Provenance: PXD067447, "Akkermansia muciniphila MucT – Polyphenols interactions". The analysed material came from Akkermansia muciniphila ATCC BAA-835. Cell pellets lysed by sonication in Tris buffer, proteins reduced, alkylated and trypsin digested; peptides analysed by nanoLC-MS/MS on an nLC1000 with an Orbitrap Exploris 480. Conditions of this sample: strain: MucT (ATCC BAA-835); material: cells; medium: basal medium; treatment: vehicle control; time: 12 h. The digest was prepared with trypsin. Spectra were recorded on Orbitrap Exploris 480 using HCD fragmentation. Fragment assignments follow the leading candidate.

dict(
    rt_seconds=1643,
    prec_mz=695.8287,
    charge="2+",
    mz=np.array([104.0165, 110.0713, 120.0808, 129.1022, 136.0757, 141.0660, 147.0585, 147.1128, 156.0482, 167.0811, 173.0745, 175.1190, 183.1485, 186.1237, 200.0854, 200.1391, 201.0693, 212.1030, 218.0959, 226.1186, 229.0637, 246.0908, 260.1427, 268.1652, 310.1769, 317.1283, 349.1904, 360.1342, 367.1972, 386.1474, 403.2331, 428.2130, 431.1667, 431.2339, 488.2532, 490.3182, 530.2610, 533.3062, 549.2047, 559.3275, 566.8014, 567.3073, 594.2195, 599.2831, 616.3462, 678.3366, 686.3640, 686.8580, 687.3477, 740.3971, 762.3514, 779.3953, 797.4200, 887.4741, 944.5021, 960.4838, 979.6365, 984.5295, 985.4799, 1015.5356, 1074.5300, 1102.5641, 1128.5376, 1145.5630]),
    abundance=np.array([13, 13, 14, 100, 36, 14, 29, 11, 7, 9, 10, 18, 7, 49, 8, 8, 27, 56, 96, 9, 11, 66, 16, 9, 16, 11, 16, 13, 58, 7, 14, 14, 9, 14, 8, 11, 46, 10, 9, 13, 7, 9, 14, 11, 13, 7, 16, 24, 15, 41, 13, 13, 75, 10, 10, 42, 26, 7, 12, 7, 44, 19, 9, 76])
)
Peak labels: y2 +KY = 310.1769, y3 +G = 367.1972, y4 +Y = 530.2610, y6 +PL = 740.3971, y7 +G = 797.4200, y8 +Y = 960.4838, y9 +N = 1074.5300, y10 +A = 1145.5630, b2 +AC[Propionamide] = 246.0908, b3 +A = 317.1283, b4 +N = 431.1667, y10-NH3 = 1128.5376, a2 = 218.0959, int. GK = 186.1237, int. GPL = 268.1652, int. C[Propionamide]AN = 360.1342, int. PLYGK = 559.3275, immonium Y = 136.0757
Proposed peptides:
1) AC[Propionamide]ANYGPLYGKY 75%